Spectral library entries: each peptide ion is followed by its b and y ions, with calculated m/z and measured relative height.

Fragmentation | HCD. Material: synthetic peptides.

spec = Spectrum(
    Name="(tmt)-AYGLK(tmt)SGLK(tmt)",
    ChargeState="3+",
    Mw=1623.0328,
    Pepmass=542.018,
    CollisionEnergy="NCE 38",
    masses=[301.21,376.28,464.27,489.36,495.84,496.32,521.29,539.84,546.38,552.38,568.35,580.89,624.89,633.41,662.42,991.63],
    heights=[67,94,35,26,32,40,21,18,39,14,21,60,24,66,100,6],
    label=["b1","y1","b2","y2","y5 2+","b5 2+","b3","b6 2+","y3","y6 2+","b7 2+","y7 2+","b8 2+","y4","y8 2+","b5"]
)

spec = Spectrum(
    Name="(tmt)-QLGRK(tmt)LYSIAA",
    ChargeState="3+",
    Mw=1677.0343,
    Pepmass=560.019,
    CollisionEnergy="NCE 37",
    masses=[161.09,274.18,342.72,358.23,471.31,528.33,577.89,604.37,659.42,660.91,684.44,702.94,759.48,795.00,994.61],
    heights=[98,6,19,45,21,17,13,9,36,34,6,100,47,11,4],
    label=["y2","y3","b4 2+","b1","b2","b3","b6 2+","y9 2+","b7 2+","y10 2+","b4","b8 2+","b9 2+","b10 2+","y7"]
)

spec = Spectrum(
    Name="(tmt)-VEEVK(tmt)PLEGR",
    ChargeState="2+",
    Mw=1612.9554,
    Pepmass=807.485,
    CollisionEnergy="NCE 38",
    masses=[175.12,232.14,329.24,458.28,522.33,571.32,578.85,587.32,627.40,686.39,691.92,720.43,928.58,1027.65,1043.65,1156.69,1285.73,1439.85],
    heights=[40,100,54,40,19,52,9,57,15,30,21,15,25,31,40,15,49,21],
    label=["y1","y2","b1","b2","b5 2+","y5","y8 2+","b3","b7 2+","b4","b8 2+","b9 2+","y6","y7","b5","y8","y9","b9"]
)

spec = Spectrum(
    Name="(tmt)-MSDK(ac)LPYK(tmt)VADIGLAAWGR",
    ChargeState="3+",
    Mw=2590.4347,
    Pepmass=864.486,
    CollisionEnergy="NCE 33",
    masses=[175.12,232.14,361.21,418.22,489.26,560.29,563.27,730.40,732.42,733.38,743.44,781.95,817.47,843.48,846.46,873.50,874.99,930.04,931.53,958.51,960.04,1015.09,1016.58,1029.55,1052.10,1072.61,1087.62,1116.12,1128.62,1180.66,1209.17,1745.99],
    heights=[11,5,13,4,4,5,35,11,34,18,11,22,18,70,38,52,100,7,9,7,10,32,10,14,10,5,15,16,11,4,7,4],
    label=["y1","y2","b1","y3","y4","y5","b3","y7","b8 2+","b4","y12 2+","b9 2+","b10 2+","y8","b5","y14 2+","b11 2+","y15 2+","b12 2+","y9","b13 2+","y16 2+","b14 2+","y10","b15 2+","y17 2+","b16 2+","y18 2+","y11","b17 2+","b18 2+","y14"]
)

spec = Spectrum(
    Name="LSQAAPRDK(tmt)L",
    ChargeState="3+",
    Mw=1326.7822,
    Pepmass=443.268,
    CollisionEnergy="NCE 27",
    masses=[201.12,380.75,429.27,464.79,489.36,500.31,564.34,598.85,607.86],
    heights=[8,1,13,16,2,52,66,9,100],
    label=["b2","y4 2+","y5 2+","y6 2+","y2","y7 2+","y8 2+","b9 2+","y9 2+"]
)

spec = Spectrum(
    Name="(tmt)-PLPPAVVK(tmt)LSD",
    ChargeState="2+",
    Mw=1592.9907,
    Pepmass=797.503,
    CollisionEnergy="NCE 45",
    masses=[327.22,440.31,537.36,577.85,630.93,691.42,705.45,790.49,804.52,889.56,903.59,960.59,1057.65,1154.70,1267.78],
    heights=[19,100,4,2,3,26,11,18,6,7,2,5,15,20,2],
    label=["b1","b2","b3","y9 2+","b8 2+","y4","b5","y5","b6","y6","b7","y7","y8","y9","y10"]
)

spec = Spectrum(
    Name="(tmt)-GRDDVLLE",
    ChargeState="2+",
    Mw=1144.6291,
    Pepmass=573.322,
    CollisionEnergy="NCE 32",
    masses=[148.06,261.14,337.18,374.23,386.71,443.25,499.80,558.32,673.35,772.42,885.50,998.58],
    heights=[12,25,100,2,31,77,93,5,6,5,12,3],
    label=["y1","y2","b4 2+","y3","b5 2+","b6 2+","b7 2+","b3","b4","b5","b6","b7"]
)

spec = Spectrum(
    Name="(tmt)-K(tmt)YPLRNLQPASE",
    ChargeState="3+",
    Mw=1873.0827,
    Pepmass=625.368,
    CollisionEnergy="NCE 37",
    masses=[148.06,235.09,294.22,306.13,375.75,403.18,480.82,558.87,587.43,615.89,672.43,736.46,750.49,784.99,820.51,864.02,1124.61,1343.86],
    heights=[15,20,6,2,6,14,3,5,5,13,27,100,4,11,15,3,7,2],
    label=["y1","y2","b1 2+","y3","b2 2+","y4","b4 2+","b5 2+","b1","b6 2+","b7 2+","b8 2+","b2","b9 2+","b10 2+","b11 2+","y10","b7"]
)

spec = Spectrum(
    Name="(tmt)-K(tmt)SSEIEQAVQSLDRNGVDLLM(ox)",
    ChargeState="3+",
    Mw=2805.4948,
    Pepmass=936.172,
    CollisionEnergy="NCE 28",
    masses=[166.05,279.14,392.22,445.77,502.31,507.25,566.83,630.86,666.38,715.92,779.95,823.46,880.00,933.48,937.52,1015.57,1048.51,1072.59,1101.10,1150.63,1161.59,1208.15,1248.63,1264.69,1321.23,1376.68],
    heights=[62,62,15,8,8,15,15,46,100,92,62,23,8,8,23,15,15,15,8,54,8,54,23,85,54,8],
    label=["y1","y2","y3","b4 2+","b5 2+","y4","b6 2+","b7 2+","b8 2+","b9 2+","b10 2+","b11 2+","b12 2+","y8","b13 2+","b14 2+","y9","b15 2+","b16 2+","b17 2+","y10","b18 2+","y11","b19 2+","b20 2+","y12"]
)

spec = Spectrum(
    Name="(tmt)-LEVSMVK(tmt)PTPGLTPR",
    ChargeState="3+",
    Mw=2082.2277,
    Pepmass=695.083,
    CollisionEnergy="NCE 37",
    masses=[175.12,272.17,343.25,472.30,571.37,598.37,623.39,640.38,647.91,658.40,713.43,722.44,741.43,756.94,789.44,799.47,806.48,838.48,856.02,871.00,888.51,906.54,955.07,1195.74],
    heights=[31,19,44,44,25,25,100,38,6,31,12,38,6,19,25,25,19,88,25,25,25,19,12,6],
    label=["y1","y2","b1","b2","b3","y9 2+","b7 2+","y6","y10 2+","b4","y11 2+","b9 2+","y7","y12 2+","b5","b11 2+","y13 2+","y8","b12 2+","y14 2+","b6","b13 2+","b14 2+","y9"]
)